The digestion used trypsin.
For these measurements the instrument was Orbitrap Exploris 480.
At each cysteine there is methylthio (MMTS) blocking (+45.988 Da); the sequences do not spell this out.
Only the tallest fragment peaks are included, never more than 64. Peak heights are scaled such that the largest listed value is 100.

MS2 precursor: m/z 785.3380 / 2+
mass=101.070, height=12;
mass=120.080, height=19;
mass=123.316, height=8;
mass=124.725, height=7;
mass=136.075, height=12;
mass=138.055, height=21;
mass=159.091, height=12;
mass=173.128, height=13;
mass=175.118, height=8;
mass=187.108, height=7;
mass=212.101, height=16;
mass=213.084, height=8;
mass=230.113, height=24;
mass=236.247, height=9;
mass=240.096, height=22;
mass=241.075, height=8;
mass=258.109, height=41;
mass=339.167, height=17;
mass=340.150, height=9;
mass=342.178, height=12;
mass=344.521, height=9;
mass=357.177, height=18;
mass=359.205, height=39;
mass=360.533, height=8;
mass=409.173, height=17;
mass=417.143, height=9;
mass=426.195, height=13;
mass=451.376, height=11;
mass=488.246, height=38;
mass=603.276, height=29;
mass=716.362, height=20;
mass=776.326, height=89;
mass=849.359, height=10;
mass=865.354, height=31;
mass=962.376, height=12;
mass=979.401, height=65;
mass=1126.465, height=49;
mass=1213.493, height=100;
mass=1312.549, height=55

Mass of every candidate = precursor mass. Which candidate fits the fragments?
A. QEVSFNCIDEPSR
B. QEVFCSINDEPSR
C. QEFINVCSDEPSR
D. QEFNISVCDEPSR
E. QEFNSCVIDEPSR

Candidate A: QEVSFNCIDEPSR. Compare the matched b and y ions: 12 for A, 8 for B, 6 for C, 6 for D and 7 for E.

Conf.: almost certain, 99%
Peak identities:
101.070 a1
120.080 Imm-F
175.118 y1
187.108 internal VS
230.113 a2
240.096 b2-H2O
258.109 b2
339.167 b3-H2O
340.150 b3-NH3
342.178 y3-NH3
357.177 b3
359.205 y3
426.195 b4-H2O
488.246 y4
603.276 y5
716.362 y6
776.326 p-H2O++
865.354 y7
962.376 y8-NH3
979.401 y8
1126.465 y9
1213.493 y10
1312.549 y11